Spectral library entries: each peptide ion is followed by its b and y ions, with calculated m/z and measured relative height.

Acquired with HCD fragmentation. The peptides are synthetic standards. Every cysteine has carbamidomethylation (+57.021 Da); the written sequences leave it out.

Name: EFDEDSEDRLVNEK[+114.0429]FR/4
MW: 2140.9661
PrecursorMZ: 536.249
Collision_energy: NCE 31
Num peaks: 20
175.119 8 y1
277.118 3 b2
322.187 45 y2
347.188 5 y4++
404.209 6 y5++
453.743 3 y6++
502.927 9 y11+++
541.269 4 y12+++
564.325 23 y3
588.336 7 y8++
622.626 4 y14+++
645.849 40 y9++
693.368 23 y4
710.371 33 y10++
753.887 61 y11++
807.411 36 y5
811.400 100 y12++
875.921 6 y13++
906.479 4 y6
933.435 5 y14++

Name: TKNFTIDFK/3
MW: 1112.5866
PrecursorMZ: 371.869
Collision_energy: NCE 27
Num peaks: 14
147.113 42 y1
230.150 10 b2
261.650 5 y4++
294.181 100 y2
296.658 6 b5++
344.193 10 b3
409.208 70 y3
491.261 18 b4
506.777 5 y8++
522.292 75 y4
592.309 15 b5
623.340 14 y5
770.408 2 y6
884.451 2 y7

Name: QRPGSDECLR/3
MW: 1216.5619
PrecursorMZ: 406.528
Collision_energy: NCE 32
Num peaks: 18
144.605 2 y2++
175.119 63 y1
224.620 3 y3++
263.640 1 b5++
285.167 18 b2
288.203 62 y2
439.241 13 b4
448.234 100 y3
467.208 15 y8++
526.273 8 b5
545.259 14 y9++
577.276 64 y4
641.300 22 b6
692.303 25 y5
770.343 4 b7
779.335 9 y6
836.357 22 y7
933.409 16 y8

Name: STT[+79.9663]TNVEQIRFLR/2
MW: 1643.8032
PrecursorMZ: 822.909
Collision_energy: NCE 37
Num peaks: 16
175.119 99 y1
189.087 6 b2
288.203 11 y2
416.761 20 y6++
435.271 35 y3
481.283 12 y7++
530.817 10 y8++
587.838 20 y9++
591.373 8 y4
638.362 100 y10++
704.457 5 y5
832.515 15 y6
961.558 15 y7
1060.626 7 y8
1174.669 10 y9
1275.717 13 y10

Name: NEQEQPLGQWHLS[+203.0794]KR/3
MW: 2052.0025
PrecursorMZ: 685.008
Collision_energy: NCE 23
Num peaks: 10
244.093 28 b2
372.151 18 b3
501.194 15 b4
607.817 8 y8++
629.253 12 b5
664.359 3 y9++
712.886 100 y10++
776.915 36 y11++
841.436 63 y12++
905.466 66 y13++